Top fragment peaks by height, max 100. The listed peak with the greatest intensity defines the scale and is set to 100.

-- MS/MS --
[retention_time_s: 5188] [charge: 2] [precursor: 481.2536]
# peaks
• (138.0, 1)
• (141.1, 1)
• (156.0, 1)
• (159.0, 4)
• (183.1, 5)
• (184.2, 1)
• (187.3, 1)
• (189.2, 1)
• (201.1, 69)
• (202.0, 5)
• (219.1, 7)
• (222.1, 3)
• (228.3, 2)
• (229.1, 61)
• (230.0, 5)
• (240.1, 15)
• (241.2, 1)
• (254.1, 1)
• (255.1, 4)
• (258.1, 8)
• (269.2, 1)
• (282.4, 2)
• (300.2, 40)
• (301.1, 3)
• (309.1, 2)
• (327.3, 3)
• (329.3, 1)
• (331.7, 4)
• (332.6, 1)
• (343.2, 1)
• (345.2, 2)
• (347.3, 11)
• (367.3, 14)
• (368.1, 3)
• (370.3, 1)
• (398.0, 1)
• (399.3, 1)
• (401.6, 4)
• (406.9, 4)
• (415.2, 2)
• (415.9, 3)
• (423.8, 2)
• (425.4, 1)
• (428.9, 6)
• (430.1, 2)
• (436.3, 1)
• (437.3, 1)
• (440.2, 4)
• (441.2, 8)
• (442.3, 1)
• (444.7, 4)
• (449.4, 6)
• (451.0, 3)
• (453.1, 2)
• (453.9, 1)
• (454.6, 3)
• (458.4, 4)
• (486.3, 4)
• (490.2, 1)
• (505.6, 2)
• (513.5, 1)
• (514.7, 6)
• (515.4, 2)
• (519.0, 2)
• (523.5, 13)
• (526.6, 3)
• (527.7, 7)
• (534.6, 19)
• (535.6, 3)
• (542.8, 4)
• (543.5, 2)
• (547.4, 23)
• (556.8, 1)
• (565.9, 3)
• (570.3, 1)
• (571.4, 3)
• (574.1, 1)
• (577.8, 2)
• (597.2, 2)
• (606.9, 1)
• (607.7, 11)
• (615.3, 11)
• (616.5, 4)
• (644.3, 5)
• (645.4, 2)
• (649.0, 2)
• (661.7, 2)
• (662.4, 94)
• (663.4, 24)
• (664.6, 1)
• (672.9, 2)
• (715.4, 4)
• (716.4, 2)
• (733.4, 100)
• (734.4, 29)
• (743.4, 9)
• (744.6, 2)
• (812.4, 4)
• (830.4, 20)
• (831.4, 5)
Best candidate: DLAWEKSL
Estimated confidence: confident, 99%
Other contenders: n/a
Modified residues: none
Molecular formula: C44H68N10O14
Bonds covered: 7 of 7
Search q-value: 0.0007
Neutral mass: 960.493 Da
Identified fragments: y(2) at 219.1 | y(3) at 347.3 | y(5) at 662.4 | y(6) at 733.4 | y(6)(2+) at 367.3 | y(7)(2+) at 423.8 | b(2) at 229.1 | b(3) at 300.2 | b(4) at 486.3 | b(5) at 615.3 | b(6) at 743.4 | b(7) at 830.4 | y(5)-H2O at 644.3 | b(5)-H2O at 597.2 | b(7)-H2O at 812.4 | a(2) at 201.1 | b(5) 13C at 616.5 | y(5) 13C at 663.4 | y(6) 13C at 734.4 | b(7) 13C at 831.4

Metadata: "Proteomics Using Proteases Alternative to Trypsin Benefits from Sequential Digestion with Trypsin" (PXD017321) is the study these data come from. Organism: Schizosaccharomyces pombe OY26. Sample details: strain: oy26; material: whole cell lysate; extract: in-gel digest with AspN. The enzyme used for digestion was Asp-N. The instrument in this experiment was LTQ Orbitrap Elite; ions were fragmented by CID. Fragment tolerance: 0.5 m/z.